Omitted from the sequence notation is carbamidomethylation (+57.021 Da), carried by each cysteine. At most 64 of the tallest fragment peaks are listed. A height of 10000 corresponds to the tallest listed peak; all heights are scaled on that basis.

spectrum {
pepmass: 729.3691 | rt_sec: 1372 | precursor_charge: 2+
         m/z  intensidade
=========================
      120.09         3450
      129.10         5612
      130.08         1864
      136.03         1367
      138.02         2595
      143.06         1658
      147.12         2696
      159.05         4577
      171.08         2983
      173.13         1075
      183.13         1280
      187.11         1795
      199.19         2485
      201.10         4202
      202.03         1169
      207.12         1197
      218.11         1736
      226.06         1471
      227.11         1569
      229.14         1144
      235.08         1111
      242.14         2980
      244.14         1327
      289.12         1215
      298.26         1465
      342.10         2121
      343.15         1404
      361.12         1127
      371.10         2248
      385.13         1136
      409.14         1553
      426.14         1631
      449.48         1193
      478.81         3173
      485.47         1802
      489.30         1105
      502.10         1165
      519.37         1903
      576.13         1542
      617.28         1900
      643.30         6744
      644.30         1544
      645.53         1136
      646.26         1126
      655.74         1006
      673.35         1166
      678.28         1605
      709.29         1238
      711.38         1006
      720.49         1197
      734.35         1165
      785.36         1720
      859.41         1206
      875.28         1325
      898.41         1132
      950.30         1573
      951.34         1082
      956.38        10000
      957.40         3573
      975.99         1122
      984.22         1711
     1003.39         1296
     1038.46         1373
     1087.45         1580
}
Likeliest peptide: GLAEMPTDPANLTK - almost certain, 99%
Calculated mass: 1456.7232 Da
Error: +0.3 ppm
From protein: BTB-protein-VII, isoform F (BtbVII, Q9VZU5)
Organism: Drosophila melanogaster
Measured neutral mass: 1456.724 Da
Order not fixed by the main ion series: G1-L2, T7-D8, P9-N11, L12-T13
Annotated peaks: y1-H2O (129.10), a2 (143.06), y1 (147.12), b2 (171.08), b3 (242.14), y3 (361.12), b4 (371.10), y9++ (478.81), b5 (502.10), y6 (643.30), parent-H2O++ (720.49), y8 (859.41), y9 (956.38), y9 13C (957.40), y10 (1087.45)

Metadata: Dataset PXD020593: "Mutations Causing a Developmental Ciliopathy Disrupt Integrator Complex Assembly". Species in the dataset: Drosophila melanogaster and Homo sapiens. The sample: strain: S2. The peptides result from digestion with trypsin. Source instrument: Orbitrap Fusion. MS2 resolution: low (0.5 m/z tolerance).